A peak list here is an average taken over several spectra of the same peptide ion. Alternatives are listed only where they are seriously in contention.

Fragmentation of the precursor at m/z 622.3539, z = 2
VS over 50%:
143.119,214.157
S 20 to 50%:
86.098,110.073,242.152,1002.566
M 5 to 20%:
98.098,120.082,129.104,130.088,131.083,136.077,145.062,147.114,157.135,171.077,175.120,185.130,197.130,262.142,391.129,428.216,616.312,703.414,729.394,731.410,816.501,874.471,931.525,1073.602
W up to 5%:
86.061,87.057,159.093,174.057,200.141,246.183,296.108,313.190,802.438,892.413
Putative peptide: [Carbamidomethyl]-LAADLNTVLTR 0.99
Modified residues: carbamidomethylation on the N-terminus
Chemical formula: C53H94N16O18
Cleavages seen: 6 of 10
Source protein: HTH-type transcriptional regulatory protein TyrR (tyrR, P07604)
Position in protein: 399-409
Marked peaks:
175.120,y1 +R
703.414,y6
816.501,y7 +L
931.525,y8 +D
1002.566,y9 +A
1073.602,y10 +A
242.152,b2 +[Carbamidomethyl]-LA
313.190,b3 +A
428.216,b4 +D
143.119,a1
214.157,a2
86.098,L/I immonium
87.057,N immonium

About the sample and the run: Biological source: Escherichia coli. The fragmentation method was HCD.